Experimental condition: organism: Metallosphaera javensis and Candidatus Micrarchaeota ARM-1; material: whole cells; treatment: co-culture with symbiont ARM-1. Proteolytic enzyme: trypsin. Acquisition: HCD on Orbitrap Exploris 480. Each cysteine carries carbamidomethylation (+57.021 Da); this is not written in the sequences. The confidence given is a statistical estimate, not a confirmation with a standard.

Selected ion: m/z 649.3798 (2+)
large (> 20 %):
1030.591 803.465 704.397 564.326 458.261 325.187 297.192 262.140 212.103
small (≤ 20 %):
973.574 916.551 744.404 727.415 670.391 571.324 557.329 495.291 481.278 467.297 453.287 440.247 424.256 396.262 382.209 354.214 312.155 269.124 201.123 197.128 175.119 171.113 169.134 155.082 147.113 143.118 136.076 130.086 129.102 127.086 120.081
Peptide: LGPGGLVFVPVDK, probability 99%
Mods: none
Elemental formula: C62H100N14O16
Precursor neutral mass: 1296.745 Da
Stretches of unproven order: L1-G2, P10-V11
Labelled peaks: 147.113 y_1, 262.140 y_2, 458.261 y_4, 557.329 y_5, 704.397 y_6, 803.465 y_7, 916.551 y_8, 973.574 y_9, 1030.591 y_10, 564.326 y_11^2, 171.113 b_2, 325.187 b_4, 382.209 b_5, 495.291 b_6, 129.102 y_1-H2O, 130.086 y_1-NH3, 440.247 y_4-H2O, 143.118 a_2, 297.192 a_4, 354.214 a_5, 467.297 a_6, 127.086 int GP-CO, 155.082 int GP, 169.134 int VP-CO, 197.128 int VP, 212.103 int GPG, 269.124 int GPGG, 312.155 int PVD, 424.256 int PGGLV, 571.324 int PGGLVF, 120.081 Imm-F